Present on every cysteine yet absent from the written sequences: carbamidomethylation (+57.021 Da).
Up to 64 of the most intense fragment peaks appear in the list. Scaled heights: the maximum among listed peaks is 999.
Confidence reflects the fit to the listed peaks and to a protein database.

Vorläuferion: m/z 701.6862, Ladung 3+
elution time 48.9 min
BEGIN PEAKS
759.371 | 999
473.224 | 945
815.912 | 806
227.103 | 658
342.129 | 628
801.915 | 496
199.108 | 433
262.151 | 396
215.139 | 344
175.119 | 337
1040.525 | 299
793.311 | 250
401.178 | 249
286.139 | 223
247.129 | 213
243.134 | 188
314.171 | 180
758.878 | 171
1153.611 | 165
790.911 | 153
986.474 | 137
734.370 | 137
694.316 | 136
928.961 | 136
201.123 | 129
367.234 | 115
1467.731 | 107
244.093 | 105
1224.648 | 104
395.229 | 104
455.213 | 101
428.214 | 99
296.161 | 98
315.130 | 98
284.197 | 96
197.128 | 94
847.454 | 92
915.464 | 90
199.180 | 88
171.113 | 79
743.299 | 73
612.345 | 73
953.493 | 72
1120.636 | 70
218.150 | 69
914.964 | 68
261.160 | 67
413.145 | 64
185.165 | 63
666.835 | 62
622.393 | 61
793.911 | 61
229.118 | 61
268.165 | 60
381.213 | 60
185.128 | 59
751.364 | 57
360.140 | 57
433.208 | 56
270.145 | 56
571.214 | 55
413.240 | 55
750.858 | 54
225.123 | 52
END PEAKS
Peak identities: 229.118 y2-H2O; 247.129 y2; 342.129 PED internal; 401.178 b3; 455.213 y4-H2O; 473.224 y4; 694.316 b11-NH3++; 750.858 b12-NH3++; 751.364 b12-NH3++ isotope; 759.371 b12++; 793.311 b6; 815.912 b13++; 928.961 b15++; 986.474 b16++
Assignment: REDYNDIIRNDIIPEDL
P(correct): 90%
Elemental formula: C90H143N25O33
Precursor error: +4.2 ppm
Bonds covered: 6 of 16
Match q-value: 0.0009
Protein's organism: Acetivibrio thermocellus
Precursor neutral mass: 2102.037 Da
Order taken from the database: R1-D3, Y4-D6, I7-I12, P14-E15

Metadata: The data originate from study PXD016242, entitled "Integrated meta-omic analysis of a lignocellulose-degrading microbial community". Conditions of this sample: organism: SEM1b microbial consortium (Ruminiclostridium thermocellum, Coprothermobacter proteolyticus, Methanothermobacter thermautotrophicus and others); material: cells from culture; medium: spruce cellulose medium; time: 23 h. The proteins were cleaved with trypsin. Mass spectrometer: Q Exactive. Fragmentation method: HCD.